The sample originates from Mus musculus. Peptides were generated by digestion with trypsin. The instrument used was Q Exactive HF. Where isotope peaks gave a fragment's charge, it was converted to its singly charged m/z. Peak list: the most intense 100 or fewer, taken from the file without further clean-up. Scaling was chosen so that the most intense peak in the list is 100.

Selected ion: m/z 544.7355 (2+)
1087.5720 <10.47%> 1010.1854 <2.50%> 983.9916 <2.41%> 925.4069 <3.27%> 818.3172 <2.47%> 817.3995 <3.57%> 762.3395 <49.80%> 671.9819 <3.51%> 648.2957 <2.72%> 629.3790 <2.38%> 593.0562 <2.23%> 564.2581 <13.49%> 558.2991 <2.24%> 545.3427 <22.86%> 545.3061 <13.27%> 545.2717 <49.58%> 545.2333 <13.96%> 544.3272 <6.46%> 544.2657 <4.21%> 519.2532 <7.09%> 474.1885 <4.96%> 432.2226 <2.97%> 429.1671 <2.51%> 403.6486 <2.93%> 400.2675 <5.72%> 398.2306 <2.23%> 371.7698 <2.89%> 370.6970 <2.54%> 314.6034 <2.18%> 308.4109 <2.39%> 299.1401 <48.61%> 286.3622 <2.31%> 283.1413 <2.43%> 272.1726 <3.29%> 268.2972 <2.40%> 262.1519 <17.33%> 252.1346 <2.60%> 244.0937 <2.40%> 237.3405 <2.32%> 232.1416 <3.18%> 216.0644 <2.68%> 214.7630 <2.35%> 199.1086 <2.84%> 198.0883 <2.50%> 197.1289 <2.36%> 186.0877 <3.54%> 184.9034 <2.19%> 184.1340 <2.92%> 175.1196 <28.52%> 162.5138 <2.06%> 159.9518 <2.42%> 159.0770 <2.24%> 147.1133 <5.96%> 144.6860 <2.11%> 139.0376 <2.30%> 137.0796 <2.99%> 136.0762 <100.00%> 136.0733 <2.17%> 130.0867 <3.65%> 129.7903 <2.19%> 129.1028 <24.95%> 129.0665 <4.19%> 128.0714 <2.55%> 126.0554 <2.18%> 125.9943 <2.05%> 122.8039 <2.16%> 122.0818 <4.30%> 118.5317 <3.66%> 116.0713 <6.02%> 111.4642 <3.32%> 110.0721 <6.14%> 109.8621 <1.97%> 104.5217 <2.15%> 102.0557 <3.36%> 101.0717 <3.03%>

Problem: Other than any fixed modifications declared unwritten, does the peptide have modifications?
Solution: No, there is none to report.

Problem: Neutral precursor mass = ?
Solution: By the relation M = (m/z − 1.00728) × 2, M is 1087.456 Da.

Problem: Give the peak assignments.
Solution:
y1	175.1196
y3	432.2226
y4	519.2532
y5	648.2957
y6	762.3395
y7	925.4069
a2	299.1401
internal-NE	244.0937
Imm-Q	101.0717
Imm-E	102.0557
Imm-Y	136.0762
Imm-Y M+1	137.0796

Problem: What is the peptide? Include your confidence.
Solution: YYNESQER - 0.99